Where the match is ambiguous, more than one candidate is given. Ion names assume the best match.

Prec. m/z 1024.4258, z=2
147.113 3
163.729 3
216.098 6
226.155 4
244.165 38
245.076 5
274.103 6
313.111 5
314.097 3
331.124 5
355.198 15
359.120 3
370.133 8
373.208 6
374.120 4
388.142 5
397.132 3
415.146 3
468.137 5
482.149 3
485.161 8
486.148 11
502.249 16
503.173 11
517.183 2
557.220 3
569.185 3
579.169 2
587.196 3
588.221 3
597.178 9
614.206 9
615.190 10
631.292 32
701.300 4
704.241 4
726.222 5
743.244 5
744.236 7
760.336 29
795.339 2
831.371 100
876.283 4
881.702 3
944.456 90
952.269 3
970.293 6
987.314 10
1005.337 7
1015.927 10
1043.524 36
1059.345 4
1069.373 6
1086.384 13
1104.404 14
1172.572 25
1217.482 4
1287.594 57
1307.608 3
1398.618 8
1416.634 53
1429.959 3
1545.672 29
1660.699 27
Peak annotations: 147.113 is y1 | 216.098 is TN internal | 226.155 is y2-H2O | 244.165 is y2 | 245.076 is DE internal | 274.103 is b3 | 313.111 is DTN-H2O internal | 331.124 is DTN internal | 355.198 is y3-H2O | 359.120 is NDE internal | 370.133 is b4-H2O | 373.208 is y3 | 374.120 is DEE internal | 388.142 is b4 | 485.161 is b5-H2O | 486.148 is b5-NH3 | 502.249 is y4 | 503.173 is b5 | 614.206 is b6-H2O | 615.190 is b6-NH3 | 631.292 is y5 | 743.244 is b7-H2O | 744.236 is b7-NH3 | 760.336 is y6 | 831.371 is y7 | 876.283 is b8 | 944.456 is y8 | 987.314 is b9-H2O | 1005.337 is b9 | 1043.524 is y9 | 1086.384 is b10-H2O | 1104.404 is b10 | 1172.572 is y10 | 1217.482 is b11 | 1287.594 is y11 | 1398.618 is y12-H2O | 1416.634 is y12 | 1545.672 is y13 | 1660.699 is y14
Plausible peptides:
1) GDTNDEEDEVIAEEEEPK | high
Theoretical neutral mass: 2046.8389 Da
Share of listed intensity explained: 88%
Bonds covered: 15 of 17
Observed mass: 2046.837 Da

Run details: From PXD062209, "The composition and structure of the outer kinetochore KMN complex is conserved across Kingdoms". Organism: Arabidopsis thaliana. Affinity purification coupled to mass spectrometry in Arabidopsis cell suspension cultures was used to define the composition of the outer kinetochore KMN complex in plants. DSN1, CSM1 (N- and C-terminal GSrhino fusions) and KNL1 (N-terminal fusion) served as baits, each purified in triplicate. Interactors were filtered against a large control AP-MS dataset of non-related baits. Conditions of this sample: material: cell suspension culture; extract: GSrhino affinity purification, on-bead digest. Proteolysis was carried out with trypsin. Instrument | Q Exactive.